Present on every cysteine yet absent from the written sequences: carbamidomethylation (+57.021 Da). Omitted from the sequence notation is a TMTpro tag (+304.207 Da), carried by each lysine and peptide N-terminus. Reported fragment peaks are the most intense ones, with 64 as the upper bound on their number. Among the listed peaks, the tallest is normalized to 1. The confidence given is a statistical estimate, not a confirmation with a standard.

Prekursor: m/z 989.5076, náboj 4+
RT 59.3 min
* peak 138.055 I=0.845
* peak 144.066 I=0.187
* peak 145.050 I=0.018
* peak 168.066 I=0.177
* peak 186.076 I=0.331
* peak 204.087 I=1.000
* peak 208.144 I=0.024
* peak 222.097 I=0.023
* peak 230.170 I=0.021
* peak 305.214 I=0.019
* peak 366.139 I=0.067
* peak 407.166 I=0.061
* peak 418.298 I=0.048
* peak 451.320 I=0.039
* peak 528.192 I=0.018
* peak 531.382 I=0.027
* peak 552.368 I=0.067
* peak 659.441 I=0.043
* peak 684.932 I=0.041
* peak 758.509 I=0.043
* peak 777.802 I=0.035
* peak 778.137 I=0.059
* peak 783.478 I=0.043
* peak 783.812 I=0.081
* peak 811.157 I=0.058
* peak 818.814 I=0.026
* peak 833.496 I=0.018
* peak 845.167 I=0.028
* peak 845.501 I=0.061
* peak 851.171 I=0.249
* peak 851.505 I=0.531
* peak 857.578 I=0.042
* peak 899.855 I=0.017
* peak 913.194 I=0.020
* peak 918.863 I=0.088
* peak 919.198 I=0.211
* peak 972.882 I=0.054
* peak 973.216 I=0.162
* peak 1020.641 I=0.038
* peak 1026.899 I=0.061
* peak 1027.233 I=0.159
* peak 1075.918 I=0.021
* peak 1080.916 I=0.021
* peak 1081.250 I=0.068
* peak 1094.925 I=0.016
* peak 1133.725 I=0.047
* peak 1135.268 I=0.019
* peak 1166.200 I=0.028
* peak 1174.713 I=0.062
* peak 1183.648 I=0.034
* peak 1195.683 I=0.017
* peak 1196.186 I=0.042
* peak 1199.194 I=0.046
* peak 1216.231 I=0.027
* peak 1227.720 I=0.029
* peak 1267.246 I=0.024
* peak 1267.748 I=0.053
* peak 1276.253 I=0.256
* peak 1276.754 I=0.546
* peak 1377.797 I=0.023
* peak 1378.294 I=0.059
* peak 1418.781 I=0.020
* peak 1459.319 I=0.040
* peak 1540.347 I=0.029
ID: no peptide assigned
Observed mass: 3954.001 Da

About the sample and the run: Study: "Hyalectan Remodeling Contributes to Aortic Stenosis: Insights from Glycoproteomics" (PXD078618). This one is from Homo sapiens. Sample conditions: material: aortic valve leaflet; extract: guanidine HCl extract, glycopeptide enriched (HILIC-Z); multiplexed groups: control valve, noncalcified and calcified regions of diseased valve, pooled reference. Proteolytic enzyme: trypsin. Fragment spectra were generated by HCD and measured on Orbitrap Ascend.